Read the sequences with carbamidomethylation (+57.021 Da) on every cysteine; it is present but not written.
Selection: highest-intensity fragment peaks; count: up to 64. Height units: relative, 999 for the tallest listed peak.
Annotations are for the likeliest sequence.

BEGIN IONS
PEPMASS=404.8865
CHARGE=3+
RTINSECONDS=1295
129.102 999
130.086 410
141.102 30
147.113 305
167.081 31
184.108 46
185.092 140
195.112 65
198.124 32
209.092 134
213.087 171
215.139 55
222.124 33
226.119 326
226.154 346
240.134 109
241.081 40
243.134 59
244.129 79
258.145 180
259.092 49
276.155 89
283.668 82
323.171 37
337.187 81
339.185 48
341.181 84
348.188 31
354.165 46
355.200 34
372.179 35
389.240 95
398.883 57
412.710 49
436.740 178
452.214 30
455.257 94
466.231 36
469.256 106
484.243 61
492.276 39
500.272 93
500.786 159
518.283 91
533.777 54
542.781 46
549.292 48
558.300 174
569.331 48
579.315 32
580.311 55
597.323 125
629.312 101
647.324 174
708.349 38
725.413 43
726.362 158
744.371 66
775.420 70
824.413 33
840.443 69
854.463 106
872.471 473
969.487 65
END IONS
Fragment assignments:
147.11 y1+ +K
276.16 y2+ +E
389.24 y3+ +L
518.28 y4+ +E
647.32 y5+ +E
775.42 y6+ +K
872.47 y7+ +P
436.74 y7++
500.79 y8++ +K
558.30 y9++ +D
213.09 b2+ +PD
341.18 b3+ +K
283.67 b5++ +PK
348.19 b6++ +E
824.41 b7+ +E
412.71 b7++
469.26 b8++ +L
533.78 b9++ +E
129.10 y1-H2O+
130.09 y1-NH3+
258.15 y2-H2O+
500.27 y4-H2O+
629.31 y5-H2O+
854.46 y7-H2O+
492.28 y8-NH3++
549.29 y9-H2O++
323.17 b3-H2O+
339.19 b6-H2O++
185.09 a2+
398.88 prec-H2O+++
215.14 int(EL-CO)
226.15 int(KP)
241.08 int(EE-H2O)
243.13 int(EL)
244.13 int(DK)
259.09 int(EE)
354.17 int(EEL-H2O)
372.18 int(EEL)
484.24 int(PKEE)
597.32 int(PKEEL)
726.36 int(PKEELE)
Candidates:
#1 PDKPKEELEK - secure, 99%
Mods: none | Calculated monoisotopic mass: 1211.6398 Da | Precursor mass error: -1.7 ppm | Matched intensity: 79% | From protein: Mesoderm induction early response protein 2 (MIER2, Q8N344) | Taxon: Homo sapiens | Neutral mass: 1211.638 Da | Stretches of unproven order: none

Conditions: Sample species: Homo sapiens. MS2 fragmentation method: HCD.